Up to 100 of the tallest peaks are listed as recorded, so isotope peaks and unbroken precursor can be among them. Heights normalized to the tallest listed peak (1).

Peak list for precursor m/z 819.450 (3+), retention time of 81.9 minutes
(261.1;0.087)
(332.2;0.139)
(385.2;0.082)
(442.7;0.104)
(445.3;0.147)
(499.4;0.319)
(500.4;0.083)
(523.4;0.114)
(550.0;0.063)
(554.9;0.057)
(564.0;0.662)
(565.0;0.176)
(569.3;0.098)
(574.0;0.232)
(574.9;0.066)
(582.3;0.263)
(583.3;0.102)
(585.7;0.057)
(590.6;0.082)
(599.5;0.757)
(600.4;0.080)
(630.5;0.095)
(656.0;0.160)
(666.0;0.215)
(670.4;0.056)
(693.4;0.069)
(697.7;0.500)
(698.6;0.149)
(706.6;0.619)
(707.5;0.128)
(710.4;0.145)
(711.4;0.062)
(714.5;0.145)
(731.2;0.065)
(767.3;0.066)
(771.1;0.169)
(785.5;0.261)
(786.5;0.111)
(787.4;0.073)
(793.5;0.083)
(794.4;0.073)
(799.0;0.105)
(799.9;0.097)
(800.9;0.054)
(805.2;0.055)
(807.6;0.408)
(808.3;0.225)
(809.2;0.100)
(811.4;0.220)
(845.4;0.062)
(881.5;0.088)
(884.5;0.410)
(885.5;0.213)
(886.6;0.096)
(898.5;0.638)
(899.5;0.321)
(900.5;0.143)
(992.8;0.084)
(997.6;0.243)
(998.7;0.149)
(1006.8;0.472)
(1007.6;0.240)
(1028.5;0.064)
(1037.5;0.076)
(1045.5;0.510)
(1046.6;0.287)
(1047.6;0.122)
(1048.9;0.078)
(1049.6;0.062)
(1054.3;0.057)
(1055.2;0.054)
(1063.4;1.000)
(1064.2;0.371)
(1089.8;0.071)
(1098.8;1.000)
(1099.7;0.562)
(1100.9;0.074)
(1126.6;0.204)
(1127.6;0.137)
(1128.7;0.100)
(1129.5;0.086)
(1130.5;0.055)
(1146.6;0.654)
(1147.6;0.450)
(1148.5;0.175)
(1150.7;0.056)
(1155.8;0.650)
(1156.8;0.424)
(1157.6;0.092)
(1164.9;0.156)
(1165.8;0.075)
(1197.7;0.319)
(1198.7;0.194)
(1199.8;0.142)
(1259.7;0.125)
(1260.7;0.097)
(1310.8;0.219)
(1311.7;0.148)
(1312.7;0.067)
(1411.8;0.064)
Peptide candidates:
- RVEALTDVIEAITFSTQHLANK | 90%
PTMs: none; Elemental formula: C108H178N30O35; Monoisotopic mass: 2455.3071 Da; Explained intensity: 68%; Bond coverage: 19 of 21; Neutral mass: 2455.328 Da; Peptide ends: one end was not made by the enzyme; Stretches of unproven order: V2-E3, A4-L5
Assigned peaks: y2+ at 261.1; y3+ at 332.2; b3+ at 385.2; b8++ at 442.7; y4+ at 445.3; b9++ at 499.4; y9++ at 523.4; b10++ at 564.0; b5+ at 569.3; y10++ at 574.0; y5+ at 582.3; y5+ iso1 at 583.3; b11++ at 599.5; y11++ at 630.5; b12++ at 656.0; y12++ at 666.0; b6+ at 670.4; y6-NH3+ at 693.4; b13++ at 706.6; y6+ at 710.4; y6+ iso1 at 711.4; b14-H2O++ or b21+++ at 771.1; b7+ at 785.5; b7+ iso1 at 786.5; y7+ at 811.4; b8+ at 884.5; b8+ iso1 at 885.5; y8+ at 898.5; y8+ iso1 at 899.5; b9+ at 997.6; b9+ iso1 at 998.7; b18++ at 1006.8; y9-NH3+ at 1028.5; y9+ at 1045.5; y9+ iso1 at 1046.6; b19-H2O++ at 1054.3; b19++ at 1063.4; b20++ at 1098.8; b10+ at 1126.6; b10+ iso1 at 1127.6; y10+ at 1146.6; y10+ iso1 at 1147.6; y21++ at 1150.7; b21++ at 1155.8; b11+ at 1197.7; b11+ iso1 at 1198.7; y11+ at 1259.7; y11+ iso1 at 1260.7; b12+ at 1310.8; b12+ iso1 at 1311.7; b13+ at 1411.8

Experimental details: Species listed for the study: Streptococcus agalactiae FSL S3-026 and Streptococcus dysgalactiae subsp. equisimilis SK1249. The proteins were cleaved with trypsin. Fragment tolerance: 0.5 m/z.